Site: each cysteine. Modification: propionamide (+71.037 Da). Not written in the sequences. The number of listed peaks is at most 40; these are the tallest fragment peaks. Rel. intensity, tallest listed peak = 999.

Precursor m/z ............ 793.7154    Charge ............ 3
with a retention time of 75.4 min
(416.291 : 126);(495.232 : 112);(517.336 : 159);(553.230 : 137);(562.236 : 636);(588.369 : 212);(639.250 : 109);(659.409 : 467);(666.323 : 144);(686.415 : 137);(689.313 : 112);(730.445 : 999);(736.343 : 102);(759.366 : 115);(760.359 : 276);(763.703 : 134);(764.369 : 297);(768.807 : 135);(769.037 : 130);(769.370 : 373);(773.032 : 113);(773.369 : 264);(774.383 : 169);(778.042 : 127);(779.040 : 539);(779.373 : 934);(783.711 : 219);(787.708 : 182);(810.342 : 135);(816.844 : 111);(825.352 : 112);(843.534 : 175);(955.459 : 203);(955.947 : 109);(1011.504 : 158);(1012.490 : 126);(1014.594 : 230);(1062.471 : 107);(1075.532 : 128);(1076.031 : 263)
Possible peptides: unknown

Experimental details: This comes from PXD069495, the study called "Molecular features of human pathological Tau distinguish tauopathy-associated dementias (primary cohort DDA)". Taxon: Homo sapiens. Recorded for this sample: material: cerebral cortex; clinical group: chronic traumatic encephalopathy; extract: sarkosyl-insoluble fraction. The enzyme used for digestion was trypsin. The peptides were measured on timsTOF Pro.